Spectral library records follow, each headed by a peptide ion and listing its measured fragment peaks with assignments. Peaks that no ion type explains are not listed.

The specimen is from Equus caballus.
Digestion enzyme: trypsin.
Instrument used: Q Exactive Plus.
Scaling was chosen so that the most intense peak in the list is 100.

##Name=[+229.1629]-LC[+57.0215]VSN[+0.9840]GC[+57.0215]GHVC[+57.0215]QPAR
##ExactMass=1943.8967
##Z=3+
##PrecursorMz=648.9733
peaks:
mz 110.071 | intensity 100 | ion imm H
mz 133.043 | intensity 15 | ion imm C(cam)
mz 158.093 | intensity 10 | ion y1-NH3
mz 167.092 | intensity 14 | ion GH-CO internal
mz 169.097 | intensity 6 | ion PA internal
mz 175.119 | intensity 54 | ion y1
mz 195.088 | intensity 6 | ion GH internal
mz 230.170 | intensity 51 | ion whole tag
mz 315.259 | intensity 6 | ion a1
mz 326.181 | intensity 16 | ion y3-NH3
mz 343.208 | intensity 18 | ion y3
mz 343.253 | intensity 11 | ion b1
mz 434.216 | intensity 10 | ion y7++
mz 503.284 | intensity 21 | ion b2
mz 571.249 | intensity 5 | ion y10++
mz 574.354 | intensity 5 | ion a3
mz 602.353 | intensity 14 | ion b3
mz 608.273 | intensity 14 | ion b9++
mz 631.296 | intensity 39 | ion y5
mz 657.808 | intensity 5 | ion b10++
mz 689.383 | intensity 13 | ion b4
mz 730.364 | intensity 35 | ion y6
mz 804.411 | intensity 20 | ion b5
mz 861.429 | intensity 7 | ion b6
mz 924.444 | intensity 8 | ion y8
mz 1078.489 | intensity 18 | ion b8
//
Certainty: 99%

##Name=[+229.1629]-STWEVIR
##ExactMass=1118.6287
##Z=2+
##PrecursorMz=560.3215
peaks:
mz 102.055 | intensity 15 | ion imm E
mz 112.087 | intensity 6 | ion imm R-NH3
mz 158.092 | intensity 11 | ion y1-NH3
mz 159.091 | intensity 11 | ion imm W
mz 175.119 | intensity 48 | ion y1
mz 230.170 | intensity 100 | ion whole tag
mz 271.176 | intensity 8 | ion y2-NH3
mz 317.202 | intensity 10 | ion b1
mz 387.271 | intensity 9 | ion y3
mz 418.250 | intensity 8 | ion b2
mz 604.321 | intensity 9 | ion b3
mz 705.373 | intensity 5 | ion a4
mz 733.370 | intensity 30 | ion b4
mz 803.436 | intensity 4 | ion y6
mz 832.436 | intensity 14 | ion b5
mz 945.517 | intensity 5 | ion b6
//
Certainty: 95%

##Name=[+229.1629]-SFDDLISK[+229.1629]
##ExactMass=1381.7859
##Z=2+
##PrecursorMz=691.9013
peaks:
mz 120.081 | intensity 44 | ion imm F
mz 230.170 | intensity 100 | ion whole tag
mz 289.207 | intensity 6 | ion a1
mz 317.203 | intensity 12 | ion b1
mz 376.274 | intensity 44 | ion y1
mz 463.308 | intensity 30 | ion y2
mz 576.388 | intensity 8 | ion y3
mz 579.296 | intensity 18 | ion b3
mz 689.476 | intensity 17 | ion y4
mz 694.324 | intensity 39 | ion b4
mz 804.504 | intensity 8 | ion y5
mz 807.405 | intensity 16 | ion b5
mz 920.495 | intensity 11 | ion b6
//
Certainty: 99%

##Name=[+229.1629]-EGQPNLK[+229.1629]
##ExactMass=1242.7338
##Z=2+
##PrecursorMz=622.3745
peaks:
mz 102.055 | intensity 3 | ion imm E
mz 186.088 | intensity 2 | ion GQ internal
mz 212.102 | intensity 9 | ion PN internal
mz 230.170 | intensity 100 | ion whole tag
mz 325.188 | intensity 3 | ion PNL internal
mz 331.217 | intensity 21 | ion a1
mz 359.212 | intensity 37 | ion b1
mz 376.275 | intensity 36 | ion y1
mz 416.233 | intensity 21 | ion b2
mz 489.359 | intensity 13 | ion y2
mz 516.297 | intensity 30 | ion a3
mz 544.292 | intensity 51 | ion b3
mz 603.403 | intensity 6 | ion y3
mz 613.861 | intensity 16 | ion parent-NH3++
mz 700.455 | intensity 61 | ion y4
mz 727.394 | intensity 3 | ion a5
mz 755.387 | intensity 13 | ion b5
mz 811.489 | intensity 4 | ion y5-NH3
mz 840.479 | intensity 6 | ion a6
mz 868.479 | intensity 8 | ion b6
mz 885.529 | intensity 12 | ion y6
//
Certainty: 99%